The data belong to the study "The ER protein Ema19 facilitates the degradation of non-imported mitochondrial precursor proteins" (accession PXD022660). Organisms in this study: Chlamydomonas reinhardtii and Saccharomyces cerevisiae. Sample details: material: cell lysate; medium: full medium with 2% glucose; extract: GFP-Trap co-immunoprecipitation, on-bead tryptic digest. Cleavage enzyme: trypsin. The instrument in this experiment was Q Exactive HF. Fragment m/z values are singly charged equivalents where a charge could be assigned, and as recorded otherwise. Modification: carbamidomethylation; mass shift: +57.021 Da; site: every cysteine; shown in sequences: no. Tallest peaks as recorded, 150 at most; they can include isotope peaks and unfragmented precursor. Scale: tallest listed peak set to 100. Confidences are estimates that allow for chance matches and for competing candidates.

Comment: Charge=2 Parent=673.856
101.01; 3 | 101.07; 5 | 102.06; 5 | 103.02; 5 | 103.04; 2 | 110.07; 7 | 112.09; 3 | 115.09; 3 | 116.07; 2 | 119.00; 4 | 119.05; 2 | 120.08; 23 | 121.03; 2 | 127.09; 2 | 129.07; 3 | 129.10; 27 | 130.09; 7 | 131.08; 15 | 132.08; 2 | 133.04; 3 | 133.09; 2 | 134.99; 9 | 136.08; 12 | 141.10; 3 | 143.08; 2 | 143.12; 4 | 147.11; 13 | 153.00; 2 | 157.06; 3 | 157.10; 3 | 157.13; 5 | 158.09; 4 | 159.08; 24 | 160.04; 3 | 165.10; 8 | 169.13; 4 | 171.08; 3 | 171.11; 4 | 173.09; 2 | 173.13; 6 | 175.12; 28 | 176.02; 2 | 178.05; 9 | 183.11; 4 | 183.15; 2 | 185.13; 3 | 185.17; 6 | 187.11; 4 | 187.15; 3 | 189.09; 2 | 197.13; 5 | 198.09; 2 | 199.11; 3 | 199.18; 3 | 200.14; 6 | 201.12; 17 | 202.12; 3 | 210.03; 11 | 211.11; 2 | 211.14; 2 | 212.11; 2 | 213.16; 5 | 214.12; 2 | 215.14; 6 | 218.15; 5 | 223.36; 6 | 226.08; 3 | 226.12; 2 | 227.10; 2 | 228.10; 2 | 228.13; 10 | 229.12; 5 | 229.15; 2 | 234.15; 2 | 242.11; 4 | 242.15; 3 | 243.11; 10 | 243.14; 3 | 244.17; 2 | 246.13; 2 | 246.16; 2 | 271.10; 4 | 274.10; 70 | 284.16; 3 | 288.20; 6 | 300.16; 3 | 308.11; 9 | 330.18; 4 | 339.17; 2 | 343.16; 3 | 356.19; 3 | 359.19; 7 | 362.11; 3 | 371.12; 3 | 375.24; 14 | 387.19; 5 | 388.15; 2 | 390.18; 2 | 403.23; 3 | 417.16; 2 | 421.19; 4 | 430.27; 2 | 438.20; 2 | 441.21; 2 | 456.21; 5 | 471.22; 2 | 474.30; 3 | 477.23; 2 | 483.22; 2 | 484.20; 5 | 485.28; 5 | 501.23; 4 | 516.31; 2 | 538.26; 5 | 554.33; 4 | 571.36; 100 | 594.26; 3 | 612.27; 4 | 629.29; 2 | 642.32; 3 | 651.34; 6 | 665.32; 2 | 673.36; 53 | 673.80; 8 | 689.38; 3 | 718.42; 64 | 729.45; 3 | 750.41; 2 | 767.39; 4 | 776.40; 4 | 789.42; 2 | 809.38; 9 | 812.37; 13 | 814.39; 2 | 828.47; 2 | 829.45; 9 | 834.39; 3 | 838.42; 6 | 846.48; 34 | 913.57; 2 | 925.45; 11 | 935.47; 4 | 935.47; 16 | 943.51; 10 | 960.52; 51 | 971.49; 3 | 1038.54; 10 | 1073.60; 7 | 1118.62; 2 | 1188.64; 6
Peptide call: SADLNQFPVSLR [0.99]
Explained intensity: 54% | Cleavages seen: 10 of 11 | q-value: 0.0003 | Species: Saccharomyces cerevisiae | Precursor neutral mass: 1345.697 Da | Order not fixed by the main ion series: S1-A2
Peak identities: Q immonium (101.07), R-NH3 immonium (112.09), F immonium (120.08), a2 (131.08), y1-NH3 (158.09), b2 (159.08), internal-PV-CO (169.13), internal-SL-CO (173.13), y1 (175.12), internal-SL-H2O (183.11), internal-VS (187.11), internal-PV (197.13), internal-LN-CO (200.14), internal-SL (201.12), internal-LN (228.13), internal-DL (229.12), internal-NQ (243.11), b3 (274.10), internal-PVS (284.16), y2 (288.20), internal-ADL (300.16), internal-DLN (343.16), internal-LNQ (356.19), a4 (359.19), y3 (375.24), b4 (387.19), internal-NQF (390.18), internal-DLNQ (471.22), y4 (474.30), b5-H2O (483.22), b5-NH3 (484.20), b5 (501.23), y5-NH3 (554.33), y5 (571.36), b6-NH3 (612.27), b6 (629.29), y6 (718.42), y7-H2O (828.47), y7-NH3 (829.45), y7 (846.48), y8-NH3 (943.51), y8 (960.52), y9 (1073.60), y10 (1188.64)